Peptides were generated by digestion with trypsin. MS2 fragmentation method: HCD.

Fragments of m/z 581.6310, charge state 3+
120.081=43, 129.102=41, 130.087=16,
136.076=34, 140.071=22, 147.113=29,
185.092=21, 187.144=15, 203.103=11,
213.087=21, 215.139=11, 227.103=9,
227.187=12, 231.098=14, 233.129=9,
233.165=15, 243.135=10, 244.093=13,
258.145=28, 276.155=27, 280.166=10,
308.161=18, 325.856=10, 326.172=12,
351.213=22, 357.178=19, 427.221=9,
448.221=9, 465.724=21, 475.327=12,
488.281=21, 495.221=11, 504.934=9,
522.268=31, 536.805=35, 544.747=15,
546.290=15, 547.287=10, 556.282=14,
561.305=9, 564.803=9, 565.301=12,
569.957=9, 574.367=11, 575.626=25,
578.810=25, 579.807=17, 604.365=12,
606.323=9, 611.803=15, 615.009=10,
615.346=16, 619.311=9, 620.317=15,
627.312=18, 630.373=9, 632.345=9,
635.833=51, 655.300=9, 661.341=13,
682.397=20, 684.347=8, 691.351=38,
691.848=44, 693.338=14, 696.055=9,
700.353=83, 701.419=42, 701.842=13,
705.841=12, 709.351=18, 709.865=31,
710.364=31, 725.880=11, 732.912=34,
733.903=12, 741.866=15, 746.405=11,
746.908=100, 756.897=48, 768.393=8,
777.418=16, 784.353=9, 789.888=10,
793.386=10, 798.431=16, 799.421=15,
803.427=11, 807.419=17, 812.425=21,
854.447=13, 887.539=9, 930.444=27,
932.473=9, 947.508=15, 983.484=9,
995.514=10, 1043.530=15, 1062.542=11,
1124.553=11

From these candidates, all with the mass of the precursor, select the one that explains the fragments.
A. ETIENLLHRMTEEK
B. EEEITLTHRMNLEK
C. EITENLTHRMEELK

Candidate A. In terms of matched b and y ions, the counts are 14 for A, 3 for B and 8 for C.

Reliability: very strong
Annotated peaks:
147.113,y1 +K
276.155,y2 +E
203.103,y3²⁺ +E
793.386,y6 +RMT
930.444,y7 +H
465.724,y7²⁺
1043.530,y8 +L
522.268,y8²⁺
578.810,y9²⁺ +L
635.833,y10²⁺ +N
756.897,y12²⁺ +IE
504.934,y12³⁺
807.419,y13²⁺ +T
231.098,b2 +ET
700.353,b6
129.102,y1-H2O
130.087,y1-NH3
258.145,y2-H2O
691.351,y11-H2O²⁺
213.087,b2-H2O
326.172,b3-H2O
789.888,b13-H2O²⁺
575.626,p-H2O³⁺
357.178,int IEN
691.848,y11-H2O²⁺ iso1